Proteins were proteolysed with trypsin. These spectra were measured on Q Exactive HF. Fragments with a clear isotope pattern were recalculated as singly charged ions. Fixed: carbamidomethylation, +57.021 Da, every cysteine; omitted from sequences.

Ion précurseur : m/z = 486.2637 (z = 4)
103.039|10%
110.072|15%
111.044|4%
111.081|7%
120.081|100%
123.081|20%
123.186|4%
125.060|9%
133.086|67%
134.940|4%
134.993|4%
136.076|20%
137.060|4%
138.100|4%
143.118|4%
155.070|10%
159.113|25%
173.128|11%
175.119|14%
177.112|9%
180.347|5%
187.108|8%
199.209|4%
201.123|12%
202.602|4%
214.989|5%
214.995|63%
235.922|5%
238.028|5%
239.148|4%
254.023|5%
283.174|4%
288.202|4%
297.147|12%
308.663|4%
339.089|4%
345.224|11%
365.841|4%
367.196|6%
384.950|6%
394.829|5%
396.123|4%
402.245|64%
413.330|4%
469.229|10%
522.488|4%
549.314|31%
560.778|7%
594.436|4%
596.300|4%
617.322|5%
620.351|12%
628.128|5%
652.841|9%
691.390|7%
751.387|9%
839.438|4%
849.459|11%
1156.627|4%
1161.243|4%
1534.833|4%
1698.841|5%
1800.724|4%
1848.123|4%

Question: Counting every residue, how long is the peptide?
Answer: It contains 19 residues.

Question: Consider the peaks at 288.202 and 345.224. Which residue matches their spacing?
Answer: A residue mass of 57.021, that of glycine (G), matches the observed gap of 57.022.

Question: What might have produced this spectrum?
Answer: ISVATHALHYGTAAFGGLR, probability 99%

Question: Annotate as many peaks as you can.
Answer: imm H (110.072); imm F (120.081); imm Y (136.076); internal SV-CO (159.113); a2+ (173.128); y1+ (175.119); internal SV (187.108); b2+ (201.123); y2+ (288.202); y3+ (345.224); y4+ (402.245); y5+ (549.314); b12-H2O++ (617.322); y6+ (620.351); b13-H2O++ (652.841); y7+ (691.390); y9+ (849.459)

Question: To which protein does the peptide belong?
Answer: Probable branched-chain-amino-acid aminotransferase (ilvE, P54691), residues 22 to 40.

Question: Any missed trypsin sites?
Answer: Missed cleavages: none.

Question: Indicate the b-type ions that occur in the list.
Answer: b2.

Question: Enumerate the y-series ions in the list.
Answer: y1, y2, y3, y4, y5, y6, y7 and y9.